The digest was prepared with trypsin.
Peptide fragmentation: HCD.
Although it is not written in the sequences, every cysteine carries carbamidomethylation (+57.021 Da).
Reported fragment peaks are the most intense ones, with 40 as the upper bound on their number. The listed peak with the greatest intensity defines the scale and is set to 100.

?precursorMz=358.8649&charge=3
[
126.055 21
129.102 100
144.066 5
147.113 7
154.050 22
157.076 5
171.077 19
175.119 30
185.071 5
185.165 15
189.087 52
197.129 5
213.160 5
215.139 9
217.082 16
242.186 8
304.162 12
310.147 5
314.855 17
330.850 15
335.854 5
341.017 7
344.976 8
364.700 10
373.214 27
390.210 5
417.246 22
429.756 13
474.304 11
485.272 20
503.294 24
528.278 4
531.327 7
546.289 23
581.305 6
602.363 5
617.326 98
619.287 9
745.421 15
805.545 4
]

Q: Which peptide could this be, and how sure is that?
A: SELKAELER, 99%

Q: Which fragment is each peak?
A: y5 (617.326), a2 (189.087), y1 (175.119), y6²⁺ (373.214), y4 (546.289), y3 (417.246), y8-H2O²⁺ (485.272), b2 (217.082), y6 (745.421), y7²⁺ (429.756), y2 (304.162), y6-NH3²⁺ (364.700), internal LK (242.186), y4-H2O (528.278)

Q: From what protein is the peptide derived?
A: Cytoplasmic dynein 1 intermediate chain 2 (DYNC1I2, Q13409), residues 5 to 13.